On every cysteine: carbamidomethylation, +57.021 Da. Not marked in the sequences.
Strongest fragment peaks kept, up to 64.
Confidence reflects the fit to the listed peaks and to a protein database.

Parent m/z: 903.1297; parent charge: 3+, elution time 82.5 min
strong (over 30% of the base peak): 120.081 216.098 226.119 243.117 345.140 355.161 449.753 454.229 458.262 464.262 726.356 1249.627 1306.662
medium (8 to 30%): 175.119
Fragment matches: 120.081 -> immonium F, 175.119 -> y1, 216.098 -> b2, 226.119 -> int. PQ, 345.140 -> b3, 355.161 -> int. PQE, 454.229 -> int. PQEV, 464.262 -> y4, 726.356 -> y6, 1249.627 -> y11, 1306.662 -> y12
Sequences that fit:
  SQEFVIPQEVMLGPGQQLFDFAAR: probable, 90%
Theoretical neutral mass: 2706.3476 Da
Precursor error: +7.3 ppm
Intensity explained: 77%
Bond coverage: 7 of 23
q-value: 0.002
Measured neutral mass: 2706.367 Da
Order not fixed by the main ion series: S1-Q2, F4-L12, P14-L18, F19-D20, F21-A23

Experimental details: The sample was taken from Equus caballus. The proteins were cleaved with trypsin. Tandem mass spectra were obtained on Q Exactive.